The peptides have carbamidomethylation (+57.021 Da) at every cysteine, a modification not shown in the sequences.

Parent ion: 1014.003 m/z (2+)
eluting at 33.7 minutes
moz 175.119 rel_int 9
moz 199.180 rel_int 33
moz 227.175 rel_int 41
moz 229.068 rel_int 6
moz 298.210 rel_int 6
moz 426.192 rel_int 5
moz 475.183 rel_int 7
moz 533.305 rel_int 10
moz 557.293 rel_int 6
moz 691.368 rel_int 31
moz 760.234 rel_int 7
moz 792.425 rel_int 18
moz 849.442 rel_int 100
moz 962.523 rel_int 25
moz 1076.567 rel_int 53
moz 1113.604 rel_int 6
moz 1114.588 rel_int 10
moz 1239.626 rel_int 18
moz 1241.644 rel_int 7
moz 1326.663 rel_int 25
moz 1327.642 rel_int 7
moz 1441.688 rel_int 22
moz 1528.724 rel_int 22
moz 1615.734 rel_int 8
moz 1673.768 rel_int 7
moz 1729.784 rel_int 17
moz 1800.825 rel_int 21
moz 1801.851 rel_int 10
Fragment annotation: 175.119: y1 +R | 533.305: y5 | 691.368: y7 +GT | 792.425: y8 +T | 849.442: y9 +G | 962.523: y10 +L | 1076.567: y11 +N | 1239.626: y12 +Y | 1326.663: y13 +S | 1441.688: y14 +D | 1528.724: y15 +S | 1615.734: y16 +S | 1729.784: y18 +GG | 1800.825: y19 +A | 227.175: b2 +LL | 298.210: b3 +A | 199.180: a2
Candidates:
  LLAGGSSDSYNLGTGTGTTVR	99%
Explained intensity: 85% | Cleavages seen: 14 of 20 | Protein: UDP-glucose 4-epimerase (CCNA_02466, A0A0H3CAI7) | Protein positions: 240-260 | Organism: Caulobacter vibrioides | Measured neutral mass: 2025.991 Da | Residues whose order the peaks leave open: G15-T16, G17-V20

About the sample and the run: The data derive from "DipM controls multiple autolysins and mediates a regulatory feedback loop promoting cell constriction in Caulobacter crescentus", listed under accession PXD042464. The sample was sourced from Caulobacter vibrioides. Experimental condition: strain: NA1000 derivative; material: cells; extract: anti-FLAG co-immunoprecipitation after formaldehyde crosslinking. Enzyme used for proteolysis: trypsin. Instrument used: Q Exactive Plus. Fragmentation used: HCD.